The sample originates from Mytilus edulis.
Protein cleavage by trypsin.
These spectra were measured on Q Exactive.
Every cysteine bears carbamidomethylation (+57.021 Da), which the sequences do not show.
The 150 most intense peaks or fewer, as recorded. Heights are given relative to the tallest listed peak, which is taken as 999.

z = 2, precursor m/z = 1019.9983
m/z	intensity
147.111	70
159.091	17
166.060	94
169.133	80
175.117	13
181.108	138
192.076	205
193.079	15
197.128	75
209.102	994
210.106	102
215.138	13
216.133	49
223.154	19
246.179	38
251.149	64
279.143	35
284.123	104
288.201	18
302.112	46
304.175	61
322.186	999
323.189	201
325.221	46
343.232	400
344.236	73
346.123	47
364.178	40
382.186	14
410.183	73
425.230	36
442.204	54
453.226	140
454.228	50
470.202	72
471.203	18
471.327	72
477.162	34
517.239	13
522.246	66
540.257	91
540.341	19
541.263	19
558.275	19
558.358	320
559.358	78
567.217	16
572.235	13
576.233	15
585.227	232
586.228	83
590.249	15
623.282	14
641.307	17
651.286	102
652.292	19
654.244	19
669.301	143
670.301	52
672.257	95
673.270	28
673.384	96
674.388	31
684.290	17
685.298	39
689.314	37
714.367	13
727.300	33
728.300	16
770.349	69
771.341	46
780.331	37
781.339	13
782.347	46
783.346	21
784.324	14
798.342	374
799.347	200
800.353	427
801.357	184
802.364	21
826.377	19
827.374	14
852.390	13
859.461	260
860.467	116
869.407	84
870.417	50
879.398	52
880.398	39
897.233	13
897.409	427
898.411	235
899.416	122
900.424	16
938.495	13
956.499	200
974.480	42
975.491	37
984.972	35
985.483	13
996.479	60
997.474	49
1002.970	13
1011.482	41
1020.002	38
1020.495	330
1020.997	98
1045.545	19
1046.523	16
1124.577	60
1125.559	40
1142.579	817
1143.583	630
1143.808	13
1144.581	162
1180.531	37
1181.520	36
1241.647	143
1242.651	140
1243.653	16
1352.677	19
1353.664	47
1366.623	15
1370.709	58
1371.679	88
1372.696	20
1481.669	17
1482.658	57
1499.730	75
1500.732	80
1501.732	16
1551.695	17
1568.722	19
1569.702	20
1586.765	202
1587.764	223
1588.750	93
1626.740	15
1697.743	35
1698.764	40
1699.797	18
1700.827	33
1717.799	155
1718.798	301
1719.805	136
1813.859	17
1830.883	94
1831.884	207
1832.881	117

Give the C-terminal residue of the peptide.
K (lysine).

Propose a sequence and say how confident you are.
AHLMSEEVPADWDSKPVK [very high, 99%]

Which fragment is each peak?
147.11 [y1] | 246.18 [y2] | 343.23 [y3] | 471.33 [y4] | 558.36 [y5] | 673.38 [y6] | 859.46 [y7] | 974.48 [y8] | 1142.58 [y10] | 1241.65 [y11] | 1499.73 [y13] | 1586.77 [y14] | 1717.80 [y15] | 1830.88 [y16] | 209.10 [b2] | 322.19 [b3] | 453.23 [b4] | 540.26 [b5] | 669.30 [b6] | 798.34 [b7] | 897.41 [b8] | 1180.53 [b11] | 325.22 [y3-H2O] | 1124.58 [y10-H2O] | 1125.56 [y10-NH3] | 1352.68 [y12-H2O] | 1353.66 [y12-NH3] | 1699.80 [y15-H2O] | 1813.86 [y16-NH3] | 304.18 [b3-H2O] | 522.25 [b5-H2O] | 651.29 [b6-H2O] | 780.33 [b7-H2O] | 879.40 [b8-H2O] | 181.11 [a2] | 425.23 [a4] | 641.31 [a6] | 770.35 [a7] | 1011.48 [precursor-NH3^2+] | 169.13 [internal VP-CO] | 197.13 [internal VP] | 216.13 [internal SK] | 223.15 [internal HL-CO] | 251.15 [internal HL] | 284.12 [internal PAD] | 302.11 [internal DW] | 346.12 [internal SEE] | 382.19 [internal HLM] | 470.20 [internal PADW] | 477.16 [internal MSEE] | 517.24 [internal WDSK] | 585.23 [internal PADWD] | 672.26 [internal PADWDS] | 159.09 [immonium W] | 210.11 [b2 M+1] | 323.19 [b3 M+1] | 344.24 [y3 M+1] | 454.23 [b4 M+1] | 471.20 [internal PADW M+1] | 541.26 [b5 M+1] | 559.36 [y5 M+1] | 586.23 [internal PADWD M+1] | 652.29 [b6-H2O M+1] | 670.30 [b6 M+1] | 674.39 [y6 M+1] | 781.34 [b7-H2O M+1] | 799.35 [b7 M+1] | 860.47 [y7 M+1] | 880.40 [b8-H2O M+1] | 898.41 [b8 M+1] | 899.42 [b8 M+2] | 900.42 [b8 M+3] | 975.49 [y8 M+1] | 1143.58 [y10 M+1] | 1144.58 [y10 M+2] | 1242.65 [y11 M+1] | 1243.65 [y11 M+2] | 1500.73 [y13 M+1] | 1501.73 [y13 M+2] | 1587.76 [y14 M+1] | 1718.80 [y15 M+1] | 1719.81 [y15 M+2]

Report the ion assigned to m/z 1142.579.
m/z 1142.579 corresponds to y10, i.e. the last 10 residues (PADWDSKPVK), charge 1+.

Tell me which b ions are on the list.
b2, b3, b4, b5, b6, b7, b8 and b11.